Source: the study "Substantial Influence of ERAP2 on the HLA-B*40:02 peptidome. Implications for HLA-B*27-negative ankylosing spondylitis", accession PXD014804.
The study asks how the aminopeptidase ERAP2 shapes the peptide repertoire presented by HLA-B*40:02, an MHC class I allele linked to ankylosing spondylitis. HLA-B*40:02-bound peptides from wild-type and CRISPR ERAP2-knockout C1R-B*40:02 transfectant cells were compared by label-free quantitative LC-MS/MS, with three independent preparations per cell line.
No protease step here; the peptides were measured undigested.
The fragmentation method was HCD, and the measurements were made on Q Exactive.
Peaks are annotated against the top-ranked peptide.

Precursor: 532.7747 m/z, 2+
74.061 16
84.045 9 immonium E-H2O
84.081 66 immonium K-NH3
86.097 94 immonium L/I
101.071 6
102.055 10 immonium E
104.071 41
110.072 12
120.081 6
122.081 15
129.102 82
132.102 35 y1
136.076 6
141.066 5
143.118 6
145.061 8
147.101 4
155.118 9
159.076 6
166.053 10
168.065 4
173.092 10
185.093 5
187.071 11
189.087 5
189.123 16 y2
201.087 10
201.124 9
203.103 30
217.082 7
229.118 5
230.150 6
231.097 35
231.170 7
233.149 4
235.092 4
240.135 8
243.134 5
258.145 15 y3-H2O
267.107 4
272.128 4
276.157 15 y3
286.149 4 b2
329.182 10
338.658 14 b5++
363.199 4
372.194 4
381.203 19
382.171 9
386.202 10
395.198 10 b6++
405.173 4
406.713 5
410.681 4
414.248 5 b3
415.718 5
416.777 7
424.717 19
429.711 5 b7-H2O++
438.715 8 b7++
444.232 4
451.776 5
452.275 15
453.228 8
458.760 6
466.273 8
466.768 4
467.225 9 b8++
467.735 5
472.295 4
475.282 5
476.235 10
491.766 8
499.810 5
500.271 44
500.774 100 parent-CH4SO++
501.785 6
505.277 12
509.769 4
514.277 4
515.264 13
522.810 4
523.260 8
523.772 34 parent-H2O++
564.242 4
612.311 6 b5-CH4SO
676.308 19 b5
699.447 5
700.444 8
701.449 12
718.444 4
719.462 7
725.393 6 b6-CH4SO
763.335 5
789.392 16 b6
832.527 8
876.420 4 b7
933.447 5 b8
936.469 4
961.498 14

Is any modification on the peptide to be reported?
Yes, modified as follows: oxidation on M4.

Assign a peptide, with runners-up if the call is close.
REKM(ox)DISGL
Conf.: 0.99